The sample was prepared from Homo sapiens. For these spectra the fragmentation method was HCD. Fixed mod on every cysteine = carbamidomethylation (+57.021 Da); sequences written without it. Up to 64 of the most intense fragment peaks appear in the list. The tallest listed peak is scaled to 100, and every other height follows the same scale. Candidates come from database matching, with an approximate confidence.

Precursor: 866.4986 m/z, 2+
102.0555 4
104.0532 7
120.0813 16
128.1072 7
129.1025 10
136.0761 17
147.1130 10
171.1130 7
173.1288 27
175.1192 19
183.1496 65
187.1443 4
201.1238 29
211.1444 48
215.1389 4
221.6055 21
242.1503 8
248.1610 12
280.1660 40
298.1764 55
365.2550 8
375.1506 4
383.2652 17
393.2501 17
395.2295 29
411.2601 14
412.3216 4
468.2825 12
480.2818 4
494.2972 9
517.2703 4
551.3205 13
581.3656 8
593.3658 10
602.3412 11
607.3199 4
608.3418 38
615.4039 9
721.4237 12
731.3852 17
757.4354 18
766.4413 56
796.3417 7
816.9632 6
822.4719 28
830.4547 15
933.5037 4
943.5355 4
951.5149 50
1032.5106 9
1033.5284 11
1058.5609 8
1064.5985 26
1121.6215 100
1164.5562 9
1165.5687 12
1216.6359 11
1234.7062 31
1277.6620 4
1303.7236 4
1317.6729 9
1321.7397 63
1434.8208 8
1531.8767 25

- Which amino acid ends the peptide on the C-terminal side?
  Lysine, written K.

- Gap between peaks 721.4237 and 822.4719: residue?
  A residue mass of 101.0477, that of threonine (T), matches the observed gap of 101.0482.

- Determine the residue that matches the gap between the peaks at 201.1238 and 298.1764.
  A difference of 97.0526 is observed; it matches proline (P), residue mass 97.0528.

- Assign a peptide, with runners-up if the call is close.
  {"VTPLSLGIETLGGVFTK": "confident, 99%"}

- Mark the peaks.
  1121.6215 y11; 183.1496 internal PL-CO; 1321.7397 y13; 766.4413 y15++; 298.1764 b3; 951.5149 y9; 211.1444 internal PL; 280.1660 b3-H2O; 608.3418 y6; 1234.7062 y12; 395.2295 y3; 201.1238 b2; 822.4719 y8; 173.1288 a2; 1064.5985 y10; 1531.8767 y15; 757.4354 y15-H2O++; 393.2501 b4-H2O; 383.2652 a4; 120.0813 Imm-F; 411.2601 b4; 551.3205 y5; 248.1610 y2; 468.2825 internal PLSLG; 721.4237 y7; 129.1025 y1-H2O; 147.1130 y1; 593.3658 b6-H2O; 494.2972 y4; 581.3656 internal PLSLGI; 1434.8208 y14; 171.1130 internal LG; 816.9632 y16++; 933.5037 y9-H2O; 102.0555 Imm-E; 187.1443 internal TL-CO; 480.2818 b5-H2O; 215.1389 internal TL; 1303.7236 y13-H2O

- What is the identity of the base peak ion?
  Peak at m/z 1121.6215, assigned y11: the last 11 residues (GIETLGGVFTK), charge 1+.